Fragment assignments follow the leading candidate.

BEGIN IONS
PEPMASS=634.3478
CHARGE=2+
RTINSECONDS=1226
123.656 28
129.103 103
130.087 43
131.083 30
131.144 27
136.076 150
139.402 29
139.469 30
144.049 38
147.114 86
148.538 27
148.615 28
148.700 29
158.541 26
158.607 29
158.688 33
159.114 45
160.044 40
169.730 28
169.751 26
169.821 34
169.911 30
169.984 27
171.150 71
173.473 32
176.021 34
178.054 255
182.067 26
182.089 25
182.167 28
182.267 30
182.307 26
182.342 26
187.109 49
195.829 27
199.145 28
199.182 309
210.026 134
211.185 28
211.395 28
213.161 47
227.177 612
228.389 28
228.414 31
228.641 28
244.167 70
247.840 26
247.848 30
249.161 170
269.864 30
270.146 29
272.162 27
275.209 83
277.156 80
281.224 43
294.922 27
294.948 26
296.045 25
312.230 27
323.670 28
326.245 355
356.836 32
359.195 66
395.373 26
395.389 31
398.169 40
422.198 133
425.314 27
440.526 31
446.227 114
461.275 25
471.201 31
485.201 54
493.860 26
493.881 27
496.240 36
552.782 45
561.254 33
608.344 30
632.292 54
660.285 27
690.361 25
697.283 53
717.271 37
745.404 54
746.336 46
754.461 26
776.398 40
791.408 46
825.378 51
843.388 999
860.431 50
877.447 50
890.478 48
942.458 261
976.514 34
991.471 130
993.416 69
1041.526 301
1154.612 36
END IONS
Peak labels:
| m/z | ion |
|---|---|
| 147.114 | y1 |
| 359.195 | y3 |
| 446.227 | y4 |
| 561.254 | y5 |
| 632.292 | y6 |
| 746.336 | y7 |
| 843.388 | y8 |
| 422.198 | y8^2+ |
| 942.458 | y9 |
| 1041.526 | y10 |
| 1154.612 | y11 |
| 227.177 | b2 |
| 326.245 | b3 |
| 425.314 | b4 |
| 129.103 | y1-H2O |
| 130.087 | y1-NH3 |
| 825.378 | y8-H2O |
| 199.182 | a2 |
| 171.150 | VV-CO internal |
| 199.145 | VV internal |
| 213.161 | LV internal |
| 312.230 | LVV internal |
| 398.169 | PNAD internal |
| 485.201 | PNADS internal |
Interpretation: ILVVPNADSPDK (prob. 0.99)
Modified residues: none | Elemental formula: C56H94N14O19 | Monoisotopic mass: 1266.6820 Da | Error: -0.7 ppm | Share of listed intensity explained: 54% | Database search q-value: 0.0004 | Protein: Protein translocase subunit SecA (secA, Q1PUK6) | Location: 74-85 | Organism: Kuenenia stuttgartiensis | Observed mass: 1266.681 Da

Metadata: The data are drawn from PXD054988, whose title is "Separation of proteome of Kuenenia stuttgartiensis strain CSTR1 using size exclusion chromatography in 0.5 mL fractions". Sample source (organism): Candidatus Kuenenia stuttgartensis. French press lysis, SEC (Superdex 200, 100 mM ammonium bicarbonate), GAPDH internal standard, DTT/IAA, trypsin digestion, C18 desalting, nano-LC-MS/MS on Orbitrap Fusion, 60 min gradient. Sample details: run type: fraction series; strain: CSTR1; material: cell extract; extract: size exclusion fraction F18 (0.5 mL); fraction: F18. Protein digestion was performed with trypsin. Fragment spectra were generated by HCD and measured on Orbitrap Fusion.